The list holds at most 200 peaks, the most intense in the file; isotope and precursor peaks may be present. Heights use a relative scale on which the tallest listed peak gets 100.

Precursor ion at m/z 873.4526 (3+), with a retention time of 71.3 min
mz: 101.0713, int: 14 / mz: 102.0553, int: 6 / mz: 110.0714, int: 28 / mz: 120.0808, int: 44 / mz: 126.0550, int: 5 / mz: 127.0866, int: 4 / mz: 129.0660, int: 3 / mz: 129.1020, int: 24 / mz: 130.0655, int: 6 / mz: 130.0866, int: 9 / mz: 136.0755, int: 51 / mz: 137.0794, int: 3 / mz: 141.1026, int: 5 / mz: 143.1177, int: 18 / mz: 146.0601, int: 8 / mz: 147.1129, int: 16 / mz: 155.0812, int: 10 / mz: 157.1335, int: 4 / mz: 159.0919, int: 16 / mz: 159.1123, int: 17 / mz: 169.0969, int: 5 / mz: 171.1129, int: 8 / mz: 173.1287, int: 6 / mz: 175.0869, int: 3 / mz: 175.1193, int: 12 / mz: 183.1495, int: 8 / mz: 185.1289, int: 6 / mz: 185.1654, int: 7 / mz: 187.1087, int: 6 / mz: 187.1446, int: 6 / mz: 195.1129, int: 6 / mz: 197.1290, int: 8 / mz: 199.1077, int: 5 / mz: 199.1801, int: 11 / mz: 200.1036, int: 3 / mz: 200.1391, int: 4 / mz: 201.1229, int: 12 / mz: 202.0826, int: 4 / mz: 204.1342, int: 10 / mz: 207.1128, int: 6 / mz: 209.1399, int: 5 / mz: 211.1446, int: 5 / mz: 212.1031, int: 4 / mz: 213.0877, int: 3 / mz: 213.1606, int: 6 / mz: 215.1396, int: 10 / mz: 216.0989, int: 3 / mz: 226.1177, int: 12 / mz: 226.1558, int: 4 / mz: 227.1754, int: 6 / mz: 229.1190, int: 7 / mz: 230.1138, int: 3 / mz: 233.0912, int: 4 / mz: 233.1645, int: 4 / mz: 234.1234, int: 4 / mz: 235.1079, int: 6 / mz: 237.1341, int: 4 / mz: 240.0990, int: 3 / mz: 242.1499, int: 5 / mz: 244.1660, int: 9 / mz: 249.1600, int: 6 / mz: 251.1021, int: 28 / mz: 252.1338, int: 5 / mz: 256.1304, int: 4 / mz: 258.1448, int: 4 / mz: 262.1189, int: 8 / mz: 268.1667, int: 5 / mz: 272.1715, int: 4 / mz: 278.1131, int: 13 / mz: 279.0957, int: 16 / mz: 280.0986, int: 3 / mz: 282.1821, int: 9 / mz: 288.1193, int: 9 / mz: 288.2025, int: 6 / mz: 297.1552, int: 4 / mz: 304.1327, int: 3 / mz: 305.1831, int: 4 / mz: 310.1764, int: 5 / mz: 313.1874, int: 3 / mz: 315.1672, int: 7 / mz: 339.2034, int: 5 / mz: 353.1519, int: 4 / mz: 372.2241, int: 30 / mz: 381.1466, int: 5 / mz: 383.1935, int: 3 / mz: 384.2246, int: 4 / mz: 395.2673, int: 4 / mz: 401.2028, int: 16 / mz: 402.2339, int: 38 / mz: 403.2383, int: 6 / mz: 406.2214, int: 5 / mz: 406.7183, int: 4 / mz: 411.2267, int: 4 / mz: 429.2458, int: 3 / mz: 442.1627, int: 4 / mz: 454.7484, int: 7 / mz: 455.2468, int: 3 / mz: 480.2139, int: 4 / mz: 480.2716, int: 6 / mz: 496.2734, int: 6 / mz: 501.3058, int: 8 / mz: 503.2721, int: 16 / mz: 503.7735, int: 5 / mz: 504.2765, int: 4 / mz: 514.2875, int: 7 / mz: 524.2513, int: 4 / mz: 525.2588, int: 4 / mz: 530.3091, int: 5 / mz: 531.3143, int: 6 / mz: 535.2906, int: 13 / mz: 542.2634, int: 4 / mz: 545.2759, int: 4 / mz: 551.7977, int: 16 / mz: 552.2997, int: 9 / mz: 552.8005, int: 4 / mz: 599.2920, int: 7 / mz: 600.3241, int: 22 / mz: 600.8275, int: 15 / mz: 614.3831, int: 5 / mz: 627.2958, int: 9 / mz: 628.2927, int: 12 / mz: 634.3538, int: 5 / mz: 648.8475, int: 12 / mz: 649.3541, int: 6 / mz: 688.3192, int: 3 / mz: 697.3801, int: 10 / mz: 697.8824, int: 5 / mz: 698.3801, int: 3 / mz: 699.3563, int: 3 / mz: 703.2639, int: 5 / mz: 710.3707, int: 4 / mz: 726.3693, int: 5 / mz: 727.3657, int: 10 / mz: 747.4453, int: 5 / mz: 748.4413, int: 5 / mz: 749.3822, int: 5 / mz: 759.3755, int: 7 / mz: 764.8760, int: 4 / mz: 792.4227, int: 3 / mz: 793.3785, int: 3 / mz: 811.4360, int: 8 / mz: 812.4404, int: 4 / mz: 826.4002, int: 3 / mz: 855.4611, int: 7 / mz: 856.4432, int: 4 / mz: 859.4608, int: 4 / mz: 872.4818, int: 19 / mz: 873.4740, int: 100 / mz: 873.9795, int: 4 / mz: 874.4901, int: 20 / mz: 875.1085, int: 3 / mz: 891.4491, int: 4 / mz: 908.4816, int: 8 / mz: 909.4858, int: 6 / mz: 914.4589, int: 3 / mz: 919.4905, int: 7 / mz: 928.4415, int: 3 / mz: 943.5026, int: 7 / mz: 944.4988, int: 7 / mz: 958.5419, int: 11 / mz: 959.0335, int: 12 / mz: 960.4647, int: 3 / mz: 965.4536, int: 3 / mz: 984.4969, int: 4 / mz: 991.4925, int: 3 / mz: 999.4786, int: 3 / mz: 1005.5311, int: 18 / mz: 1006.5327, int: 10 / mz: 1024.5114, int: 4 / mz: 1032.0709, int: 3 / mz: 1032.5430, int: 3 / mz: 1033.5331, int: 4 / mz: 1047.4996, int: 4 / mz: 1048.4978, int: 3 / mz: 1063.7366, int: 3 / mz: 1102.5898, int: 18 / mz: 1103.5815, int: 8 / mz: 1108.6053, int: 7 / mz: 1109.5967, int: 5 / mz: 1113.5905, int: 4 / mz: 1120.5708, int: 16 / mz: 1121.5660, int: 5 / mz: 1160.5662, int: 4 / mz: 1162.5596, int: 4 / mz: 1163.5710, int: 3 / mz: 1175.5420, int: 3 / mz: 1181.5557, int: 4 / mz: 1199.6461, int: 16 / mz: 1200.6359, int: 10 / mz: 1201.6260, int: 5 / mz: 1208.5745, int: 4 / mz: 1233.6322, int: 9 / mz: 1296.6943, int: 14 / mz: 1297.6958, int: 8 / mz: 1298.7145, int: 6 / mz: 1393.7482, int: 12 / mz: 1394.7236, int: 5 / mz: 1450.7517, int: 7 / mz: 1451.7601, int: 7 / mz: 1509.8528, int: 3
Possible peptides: {"DYYNFPLALAGPPPPPPPPHPHAR": "99%"}
Modified residues: none
Molecular formula: C126H176N32O30
Calculated mass: 2617.3230 Da
Precursor error: +4.9 ppm
Explained intensity: 33%
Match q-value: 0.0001
Source protein: Androgen receptor (AR, P10275)
Position in protein: 363-386
Species: Homo sapiens
Order not fixed by the main ion series: D1-Y2, P6-A10, P18-H20, P21-A23
Annotation:
- 110.0714: imm H
- 120.0808: imm F
- 136.0755: imm Y
- 137.0794: imm Y iso1
- 175.1193: y1
- 226.1177: AGP internal
- 242.1499: LAG internal
- 251.1021: a2
- 252.1338: GPP internal
- 279.0957: b2
- 280.0986: b2 iso1
- 282.1821: PLA internal
- 313.1874: ALAG internal
- 339.2034: LAGP internal
- 395.2673: PLAL internal
- 406.2214: y7++
- 442.1627: b3
- 454.7484: y8++
- 455.2468: y8++ iso1
- 480.2716: y4
- 503.2721: y9++
- 503.7735: y9++ iso1
- 504.2765: y9++ iso2
- 551.7977: y10++
- 552.2997: y10++ iso1
- 552.8005: y10++ iso2
- 600.3241: y11++
- 600.8275: y11++ iso1
- 648.8475: y12++
- 649.3541: y12++ iso1
- 697.3801: y13++
- 697.8824: y13++ iso1
- 698.3801: y13++ iso2
- 703.2639: b5
- 811.4360: y7
- 812.4404: y7 iso1
- 891.4491: y8-NH3
- 908.4816: y8
- 909.4858: y8 iso1
- 958.5419: y19++
- 1005.5311: y9
- 1006.5327: y9 iso1
- 1032.0709: y20++
- 1102.5898: y10
- 1199.6461: y11
- 1208.5745: b11-NH3
- 1296.6943: y12
- 1297.6958: y12 iso1
- 1393.7482: y13
- 1450.7517: y14
- 1451.7601: y14 iso1

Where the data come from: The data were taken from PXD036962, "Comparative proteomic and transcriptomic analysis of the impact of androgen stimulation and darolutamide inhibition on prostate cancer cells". Organism: Homo sapiens. Experimental condition: strain: VCaP; material: prostate cancer cell line. The peptides come from proteins digested with trypsin. Instrument and fragmentation method: Q Exactive Plus, HCD.